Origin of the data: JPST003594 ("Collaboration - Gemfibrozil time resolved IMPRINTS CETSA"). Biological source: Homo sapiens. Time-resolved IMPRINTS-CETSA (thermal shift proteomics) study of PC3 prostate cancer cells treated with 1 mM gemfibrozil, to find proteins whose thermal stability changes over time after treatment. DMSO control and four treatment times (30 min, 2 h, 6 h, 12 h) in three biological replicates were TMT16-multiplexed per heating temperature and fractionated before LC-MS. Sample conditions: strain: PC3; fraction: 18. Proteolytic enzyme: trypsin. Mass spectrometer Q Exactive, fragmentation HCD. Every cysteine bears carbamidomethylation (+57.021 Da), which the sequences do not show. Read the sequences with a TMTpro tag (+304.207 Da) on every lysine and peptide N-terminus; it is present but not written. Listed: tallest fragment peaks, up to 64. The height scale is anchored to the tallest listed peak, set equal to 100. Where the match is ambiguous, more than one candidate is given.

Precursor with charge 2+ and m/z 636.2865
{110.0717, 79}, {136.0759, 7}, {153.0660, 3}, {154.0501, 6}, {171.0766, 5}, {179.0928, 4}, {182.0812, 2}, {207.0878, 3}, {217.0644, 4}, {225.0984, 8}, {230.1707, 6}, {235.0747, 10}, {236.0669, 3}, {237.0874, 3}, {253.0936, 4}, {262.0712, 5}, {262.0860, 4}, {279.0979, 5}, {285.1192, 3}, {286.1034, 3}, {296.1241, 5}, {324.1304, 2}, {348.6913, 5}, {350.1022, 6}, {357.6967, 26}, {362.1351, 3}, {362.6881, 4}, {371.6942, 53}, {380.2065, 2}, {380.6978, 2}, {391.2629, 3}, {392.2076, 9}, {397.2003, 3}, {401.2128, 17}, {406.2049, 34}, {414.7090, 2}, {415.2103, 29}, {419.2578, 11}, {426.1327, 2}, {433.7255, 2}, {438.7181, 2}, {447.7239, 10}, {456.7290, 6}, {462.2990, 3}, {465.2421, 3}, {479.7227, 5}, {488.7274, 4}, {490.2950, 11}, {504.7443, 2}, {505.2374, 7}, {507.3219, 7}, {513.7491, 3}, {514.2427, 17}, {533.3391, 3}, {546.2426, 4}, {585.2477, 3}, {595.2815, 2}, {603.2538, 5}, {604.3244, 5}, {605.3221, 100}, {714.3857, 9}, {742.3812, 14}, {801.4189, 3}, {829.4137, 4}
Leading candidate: NADHSM(ox)NY - 99%
Modifications: oxidation on M6
Error: +0.9 ppm
Bond coverage: 7 of 7
Source protein: Interleukin enhancer-binding factor 3 (ILF3, Q12906)
Position in protein: 884-891
Species: Homo sapiens
Fragment ions:
y1 182.0812
y2 296.1241
b1 419.2578
b2 490.2950
b3 605.3221
b4 742.3812
b4 2+ 371.6942
b5 829.4137
b5 2+ 415.2103
b6 2+ 488.7274
y2-NH3 279.0979
y3-NH3 426.1327
y5-CH4SO 603.2538
b4-H2O 2+ 362.6881
b5-H2O 2+ 406.2049
b6-H2O 2+ 479.7227
a1 391.2629
a2 462.2990
a4 714.3857
a5 801.4189
internal HS-H2O 207.0878
internal SM(ox)-H2O 217.0644
internal HS 225.0984
internal SM(ox) 235.0747
internal DH 253.0936
internal M(ox)N 262.0860
internal ADH 324.1304
imm H 110.0717
imm Y 136.0759